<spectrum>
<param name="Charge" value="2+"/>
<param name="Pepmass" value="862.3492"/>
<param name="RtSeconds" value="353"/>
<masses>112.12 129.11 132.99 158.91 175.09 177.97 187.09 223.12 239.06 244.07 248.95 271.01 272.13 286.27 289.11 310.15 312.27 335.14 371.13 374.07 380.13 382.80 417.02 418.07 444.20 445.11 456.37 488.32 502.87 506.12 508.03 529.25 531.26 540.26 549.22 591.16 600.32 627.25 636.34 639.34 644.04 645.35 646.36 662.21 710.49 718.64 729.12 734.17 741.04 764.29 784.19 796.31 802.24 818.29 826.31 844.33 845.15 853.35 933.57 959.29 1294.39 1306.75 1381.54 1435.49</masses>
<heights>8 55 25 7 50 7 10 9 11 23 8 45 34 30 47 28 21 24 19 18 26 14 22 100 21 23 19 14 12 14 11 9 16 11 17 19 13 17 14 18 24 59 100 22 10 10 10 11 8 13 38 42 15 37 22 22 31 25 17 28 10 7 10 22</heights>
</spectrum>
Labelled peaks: 175.09 y1, 335.14 y2, 796.31 y6, 959.29 y7, 1435.49 y11, 289.11 b2, 418.07 b3, 271.01 b2-H2O, 132.99 a1, 531.26 y4-H2O or b4-H2O, 549.22 b4 or y4, 636.34 y5 or b5, 853.35 prec-H2O^2
Proposed peptide: C[Carbamidomethyl]KEMSEYC[Carbamidomethyl]STLC[Carbamidomethyl]R [0.99]
Mods: carbamidomethylation on C1, carbamidomethylation on C8 and carbamidomethylation on C12
Mass error: +0.3 ppm
Intensity explained: 31%
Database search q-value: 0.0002
Order not shown by the fragments: C1-K2, M4-E6, C8-L11

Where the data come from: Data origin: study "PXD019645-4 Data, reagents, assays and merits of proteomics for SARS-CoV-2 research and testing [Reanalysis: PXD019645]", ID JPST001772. enzyme=trypsin. The data come from Orbitrap Fusion Lumos. Fragment m/z values are accurate only to about 0.5.